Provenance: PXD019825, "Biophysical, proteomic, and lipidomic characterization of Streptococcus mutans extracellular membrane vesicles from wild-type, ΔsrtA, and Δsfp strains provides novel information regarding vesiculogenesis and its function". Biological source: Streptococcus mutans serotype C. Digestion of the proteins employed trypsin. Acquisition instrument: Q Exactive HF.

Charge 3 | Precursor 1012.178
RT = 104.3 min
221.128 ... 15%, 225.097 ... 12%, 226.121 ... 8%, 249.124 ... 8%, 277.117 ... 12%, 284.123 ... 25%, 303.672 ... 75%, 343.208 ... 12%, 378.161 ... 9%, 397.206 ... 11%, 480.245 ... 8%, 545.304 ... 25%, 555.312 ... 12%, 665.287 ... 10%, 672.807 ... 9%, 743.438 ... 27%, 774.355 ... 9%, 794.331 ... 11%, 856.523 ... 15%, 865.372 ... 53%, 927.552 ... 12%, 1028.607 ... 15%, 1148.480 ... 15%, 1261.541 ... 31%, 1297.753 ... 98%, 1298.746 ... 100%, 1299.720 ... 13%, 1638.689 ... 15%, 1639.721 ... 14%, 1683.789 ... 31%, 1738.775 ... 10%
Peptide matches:
1. SHPDEVEAPEGITFEVPTATAIVVNGINK [highly likely, 90%]
Molecular formula: C134H212N34O46; Calculated monoisotopic mass: 3033.5295 Da; Matched intensity: 68%; Bonds covered: 11 of 28; Protein: Large ribosomal subunit protein uL6 (rplF, Q8DS28); Location: 110-138; Measured neutral mass: 3033.512 Da
Fragment ions:
221.128 ... 15% [internal TF-CO], 225.097 ... 12% [b2], 226.121 ... 8% [?], 249.124 ... 8% [internal TF], 277.117 ... 12% [internal FE], 284.123 ... 25% [internal PEG], 303.672 ... 75% [?], 343.208 ... 12% [?], 378.161 ... 9% [?], 397.206 ... 11% [internal VEAP], 480.245 ... 8% [?], 545.304 ... 25% [y5], 555.312 ... 12% [internal PTATAI], 665.287 ... 10% [b6], 672.807 ... 9% [b13-H2O 2+], 743.438 ... 27% [y7], 774.355 ... 9% [?], 794.331 ... 11% [b7], 856.523 ... 15% [y8], 865.372 ... 53% [b8], 927.552 ... 12% [y9], 1028.607 ... 15% [y10], 1148.480 ... 15% [b11], 1261.541 ... 31% [?], 1297.753 ... 98% [y13], 1298.746 ... 100% [y13 iso1], 1299.720 ... 13% [?], 1638.689 ... 15% [?], 1639.721 ... 14% [?], 1683.789 ... 31% [?], 1738.775 ... 10% [?]